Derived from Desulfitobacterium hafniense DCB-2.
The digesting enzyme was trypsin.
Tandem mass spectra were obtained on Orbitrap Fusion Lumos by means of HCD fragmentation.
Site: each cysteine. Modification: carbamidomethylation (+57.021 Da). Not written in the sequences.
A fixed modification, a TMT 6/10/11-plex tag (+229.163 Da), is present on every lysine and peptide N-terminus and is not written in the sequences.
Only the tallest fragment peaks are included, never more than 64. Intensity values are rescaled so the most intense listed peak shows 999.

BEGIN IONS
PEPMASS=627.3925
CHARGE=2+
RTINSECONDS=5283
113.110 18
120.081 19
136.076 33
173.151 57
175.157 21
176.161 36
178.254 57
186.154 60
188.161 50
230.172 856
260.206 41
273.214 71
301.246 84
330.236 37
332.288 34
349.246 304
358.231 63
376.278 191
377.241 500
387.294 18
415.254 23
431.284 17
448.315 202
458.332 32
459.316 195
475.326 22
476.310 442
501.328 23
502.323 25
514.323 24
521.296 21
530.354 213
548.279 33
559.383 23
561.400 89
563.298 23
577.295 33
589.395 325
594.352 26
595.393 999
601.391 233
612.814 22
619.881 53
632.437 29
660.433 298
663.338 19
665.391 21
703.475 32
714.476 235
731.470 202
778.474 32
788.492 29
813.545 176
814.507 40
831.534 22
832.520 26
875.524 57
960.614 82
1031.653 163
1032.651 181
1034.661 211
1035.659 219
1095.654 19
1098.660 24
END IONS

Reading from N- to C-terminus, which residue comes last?
Lysine, symbol K.

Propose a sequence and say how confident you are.
FVLAAM(+15.99)K (confidence 0.99)

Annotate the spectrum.
120.081 [immonium F]; 230.172 [cleaved tag]; 349.246 [a1]; 376.278 [y1]; 377.241 [b1]; 448.315 [a2]; 459.316 [y2-64]; 476.310 [b2]; 530.354 [y3-64]; 561.400 [a3]; 589.395 [b3]; 594.352 [y3]; 595.393 [precursor-64^2]; 601.391 [y4-64]; 632.437 [a4]; 660.433 [b4]; 665.391 [y4]; 703.475 [a5]; 714.476 [y5-64]; 731.470 [b5]; 778.474 [y5]; 813.545 [y6-64]; 814.507 [b6-64]

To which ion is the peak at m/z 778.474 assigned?
The ion y5 gives the peak at m/z 778.474; it corresponds to the last 5 residues (LAAMK), charge 1+.

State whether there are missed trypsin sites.
It has none.

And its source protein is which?
ResB family protein (Dhaf_3358, B8G2M6), residues 303 to 309.